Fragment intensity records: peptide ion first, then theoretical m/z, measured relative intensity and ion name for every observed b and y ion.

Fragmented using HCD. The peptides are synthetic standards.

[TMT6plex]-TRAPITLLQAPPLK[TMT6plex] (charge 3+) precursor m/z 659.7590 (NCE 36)
Masse 1294.804 Int. 16 b10,
Masse 1223.767 Int. 11 b9,
Masse 1095.709 Int. 16 b8,
Masse 995.645 Int. 2 y7,
Masse 982.625 Int. 13 b7,
Masse 882.561 Int. 6 y6,
Masse 869.541 Int. 5 b6,
Masse 768.493 Int. 2 b5,
Masse 754.502 Int. 20 y5,
Masse 696.432 Int. 1 b11^2,
Masse 683.465 Int. 100 y4,
Masse 647.906 Int. 36 b10^2,
Masse 612.387 Int. 90 b9^2,
Masse 586.413 Int. 58 y3,
Masse 558.356 Int. 1 b3,
Masse 548.358 Int. 43 b8^2,
Masse 491.816 Int. 35 b7^2,
Masse 489.360 Int. 12 y2,
Masse 487.319 Int. 2 b2,
Masse 435.274 Int. 11 b6^2,
Masse 384.750 Int. 2 b5^2,
Masse 376.276 Int. 23 y1,
Masse 342.236 Int. 61 y4^2,
Masse 293.710 Int. 21 y3^2

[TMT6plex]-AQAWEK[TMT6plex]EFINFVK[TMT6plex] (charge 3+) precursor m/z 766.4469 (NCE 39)
Masse 1301.725 Int. 2 b7,
Masse 1125.651 Int. 7 y7,
Masse 999.067 Int. 7 y12^2,
Masse 996.608 Int. 13 y6,
Masse 961.532 Int. 8 b12^2,
Masse 935.037 Int. 9 y11^2,
Masse 911.998 Int. 14 b11^2,
Masse 899.519 Int. 11 y10^2,
Masse 849.540 Int. 16 y5,
Masse 838.464 Int. 40 b10^2,
Masse 815.425 Int. 20 b5,
Masse 806.479 Int. 7 y9^2,
Masse 781.443 Int. 23 b9^2,
Masse 741.958 Int. 19 y8^2,
Masse 736.456 Int. 51 y4,
Masse 724.901 Int. 56 b8^2,
Masse 686.382 Int. 17 b4,
Masse 651.366 Int. 65 b7^2,
Masse 622.413 Int. 30 y3,
Masse 586.845 Int. 20 b6^2,
Masse 500.303 Int. 38 b3,
Masse 475.344 Int. 42 y2,
Masse 429.266 Int. 49 b2,
Masse 376.276 Int. 100 y1,
Masse 301.207 Int. 53 b1

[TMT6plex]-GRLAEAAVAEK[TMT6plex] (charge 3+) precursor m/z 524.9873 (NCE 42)
Masse 1197.679 Int. 3 b10,
Masse 1068.636 Int. 3 b9,
Masse 1017.578 Int. 1 y8,
Masse 997.599 Int. 5 b8,
Masse 946.541 Int. 1 y7,
Masse 898.531 Int. 18 b7,
Masse 827.494 Int. 9 b6,
Masse 817.498 Int. 7 y6,
Masse 756.457 Int. 11 b5,
Masse 746.461 Int. 11 y5,
Masse 675.424 Int. 21 y4,
Masse 627.414 Int. 3 b4,
Masse 599.343 Int. 8 b10^2,
Masse 576.355 Int. 100 y3,
Masse 556.377 Int. 1 b3,
Masse 534.822 Int. 15 b9^2,
Masse 505.318 Int. 61 y2,
Masse 499.303 Int. 31 b8^2,
Masse 449.769 Int. 68 b7^2,
Masse 443.293 Int. 7 b2,
Masse 414.250 Int. 43 b6^2,
Masse 378.732 Int. 74 b5^2,
Masse 376.276 Int. 87 y1,
Masse 314.211 Int. 8 b4^2,
Masse 288.681 Int. 1 y3^2,
Masse 287.192 Int. 3 b1,
Masse 278.692 Int. 4 b3^2,
Masse 222.150 Int. 36 b2^2

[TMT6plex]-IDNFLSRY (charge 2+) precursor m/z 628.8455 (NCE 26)
Masse 919.509 Int. 17 b6,
Masse 914.437 Int. 28 y7,
Masse 832.477 Int. 39 b5,
Masse 799.410 Int. 94 y6,
Masse 719.393 Int. 39 b4,
Masse 685.367 Int. 7 y5,
Masse 572.324 Int. 16 b3,
Masse 538.309 Int. 95 b7^2,
Masse 458.281 Int. 100 b2,
Masse 425.214 Int. 5 y3,
Masse 343.254 Int. 21 b1,
Masse 182.081 Int. 7 y1

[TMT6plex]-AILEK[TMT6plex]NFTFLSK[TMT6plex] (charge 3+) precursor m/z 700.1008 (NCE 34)
Masse 1085.619 Int. 4 y7,
Masse 971.576 Int. 100 y6,
Masse 899.548 Int. 13 y11^2,
Masse 862.013 Int. 6 b11^2,
Masse 843.006 Int. 17 y10^2,
Masse 824.508 Int. 20 y5,
Masse 818.497 Int. 15 b10^2,
Masse 786.464 Int. 10 y9^2,
Masse 761.955 Int. 22 b9^2,
Masse 723.460 Int. 28 y4,
Masse 721.942 Int. 28 y8^2,
Masse 688.421 Int. 49 b8^2,
Masse 656.418 Int. 17 b4,
Masse 637.897 Int. 43 b7^2,
Masse 576.392 Int. 27 y3,
Masse 564.363 Int. 34 b6^2,
Masse 527.375 Int. 12 b3,
Masse 507.342 Int. 20 b5^2,
Masse 463.308 Int. 37 y2,
Masse 414.291 Int. 28 b2,
Masse 376.276 Int. 19 y1,
Masse 301.207 Int. 33 b1

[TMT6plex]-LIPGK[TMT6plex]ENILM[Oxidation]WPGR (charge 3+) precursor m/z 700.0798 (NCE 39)
Masse 962.560 Int. 2 b13^2,
Masse 885.523 Int. 1 b11^2,
Masse 878.492 Int. 3 y13^2,
Masse 821.951 Int. 20 y12^2,
Masse 792.483 Int. 9 b10^2,
Masse 775.392 Int. 2 y6,
Masse 744.913 Int. 1 y10^2,
Masse 718.966 Int. 29 b9^2,
Masse 662.424 Int. 32 b8^2,
Masse 662.308 Int. 2 y5,
Masse 610.413 Int. 1 b4,
Masse 605.882 Int. 25 b7^2,
Masse 548.860 Int. 12 b6^2,
Masse 515.273 Int. 13 y4,
Masse 484.339 Int. 8 b5^2,
Masse 456.338 Int. 78 b2,
Masse 343.254 Int. 100 b1,
Masse 329.193 Int. 27 y3,
Masse 232.140 Int. 2 y2,
Masse 175.119 Int. 24 y1

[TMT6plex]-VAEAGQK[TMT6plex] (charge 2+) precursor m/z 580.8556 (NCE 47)
Masse 832.473 Int. 50 y6,
Masse 785.435 Int. 17 b6,
Masse 761.435 Int. 19 y5,
Masse 657.377 Int. 20 b5,
Masse 632.393 Int. 43 y4,
Masse 600.355 Int. 25 b4,
Masse 561.356 Int. 38 y3,
Masse 529.318 Int. 83 b3,
Masse 504.334 Int. 15 y2,
Masse 400.276 Int. 52 b2,
Masse 376.276 Int. 60 y1,
Masse 329.239 Int. 100 b1

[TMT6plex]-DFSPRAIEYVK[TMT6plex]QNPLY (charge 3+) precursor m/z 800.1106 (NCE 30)
Masse 1253.709 Int. 14 y8,
Masse 1090.646 Int. 5 y7,
Masse 1027.567 Int. 50 y15^2,
Masse 1016.573 Int. 5 b7,
Masse 1004.057 Int. 82 b13^2,
Masse 991.577 Int. 18 y6,
Masse 954.033 Int. 14 y14^2,
Masse 947.035 Int. 27 b12^2,
Masse 910.517 Int. 14 y13^2,
Masse 883.006 Int. 23 b11^2,
Masse 832.451 Int. 18 b5,
Masse 704.377 Int. 23 b10^2,
Masse 654.843 Int. 18 b9^2,
Masse 579.298 Int. 27 b3,
Masse 573.311 Int. 100 b8^2,
Masse 508.790 Int. 14 b7^2,
Masse 506.261 Int. 14 y4,
Masse 492.266 Int. 9 b2,
Masse 452.248 Int. 14 b6^2,
Masse 416.729 Int. 50 b5^2,
Masse 392.218 Int. 82 y3,
Masse 345.197 Int. 77 b1,
Masse 295.165 Int. 18 y2

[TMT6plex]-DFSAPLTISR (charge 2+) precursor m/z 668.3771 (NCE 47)
Masse 991.557 Int. 11 y9,
Masse 961.519 Int. 3 b7,
Masse 860.472 Int. 8 b6,
Masse 844.489 Int. 4 y8,
Masse 757.457 Int. 4 y7,
Masse 747.387 Int. 12 b5,
Masse 686.420 Int. 11 y6,
Masse 650.335 Int. 100 b4,
Masse 589.367 Int. 2 y5,
Masse 579.298 Int. 76 b3,
Masse 492.266 Int. 32 b2,
Masse 476.283 Int. 6 y4,
Masse 375.235 Int. 6 y3,
Masse 345.197 Int. 69 b1,
Masse 295.187 Int. 8 y5^2,
Masse 262.151 Int. 14 y2,
Masse 175.119 Int. 56 y1

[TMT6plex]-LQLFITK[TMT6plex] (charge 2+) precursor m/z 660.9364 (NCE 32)
Masse 978.619 Int. 59 y6,
Masse 945.597 Int. 14 b6,
Masse 850.560 Int. 49 y5,
Masse 844.549 Int. 41 b5,
Masse 737.476 Int. 81 y4,
Masse 731.465 Int. 59 b4,
Masse 590.407 Int. 59 y3,
Masse 584.397 Int. 68 b3,
Masse 477.323 Int. 76 y2,
Masse 471.313 Int. 97 b2,
Masse 376.276 Int. 46 y1,
Masse 343.254 Int. 100 b1

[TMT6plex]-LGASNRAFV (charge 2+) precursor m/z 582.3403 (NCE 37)
Masse 821.426 Int. 49 y8,
Masse 764.405 Int. 6 y7,
Masse 693.368 Int. 7 y6,
Masse 672.388 Int. 15 b5,
Masse 606.336 Int. 5 y5,
Masse 558.345 Int. 33 b4,
Masse 523.801 Int. 32 b8^2,
Masse 492.293 Int. 6 y4,
Masse 471.313 Int. 53 b3,
Masse 450.267 Int. 24 b7^2,
Masse 414.748 Int. 100 b6^2,
Masse 400.276 Int. 21 b2,
Masse 343.254 Int. 54 b1,
Masse 336.192 Int. 2 y3,
Masse 265.155 Int. 40 y2,
Masse 118.086 Int. 5 y1

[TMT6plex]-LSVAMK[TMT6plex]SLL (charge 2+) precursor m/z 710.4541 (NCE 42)
Masse 1077.654 Int. 35 y8,
Masse 990.622 Int. 18 y7,
Masse 891.553 Int. 39 y6,
Masse 820.516 Int. 31 y5,
Masse 731.432 Int. 47 b5,
Masse 689.476 Int. 33 y4,
Masse 644.907 Int. 14 b8^2,
Masse 600.392 Int. 96 b4,
Masse 588.365 Int. 46 b7^2,
Masse 544.849 Int. 40 b6^2,
Masse 529.355 Int. 69 b3,
Masse 430.286 Int. 100 b2,
Masse 343.254 Int. 92 b1,
Masse 245.186 Int. 3 y2,
Masse 132.102 Int. 1 y1

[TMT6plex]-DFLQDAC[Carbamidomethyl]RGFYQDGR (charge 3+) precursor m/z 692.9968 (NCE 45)
Masse 1079.503 Int. 2 b7,
Masse 919.472 Int. 5 b6,
Masse 866.897 Int. 1 y14^2,
Masse 848.435 Int. 26 b5,
Masse 842.379 Int. 17 y7,
Masse 801.882 Int. 1 b11^2,
Masse 785.358 Int. 4 y6,
Masse 733.408 Int. 8 b4,
Masse 720.351 Int. 2 b10^2,
Masse 646.816 Int. 2 b9^2,
Masse 638.289 Int. 10 y5,
Masse 618.306 Int. 2 b8^2,
Masse 615.278 Int. 6 y10^2,
Masse 605.350 Int. 27 b3,
Masse 492.266 Int. 48 b2,
Masse 475.226 Int. 4 y4,
Masse 347.167 Int. 6 y3,
Masse 345.197 Int. 45 b1,
Masse 232.140 Int. 100 y2,
Masse 175.119 Int. 23 y1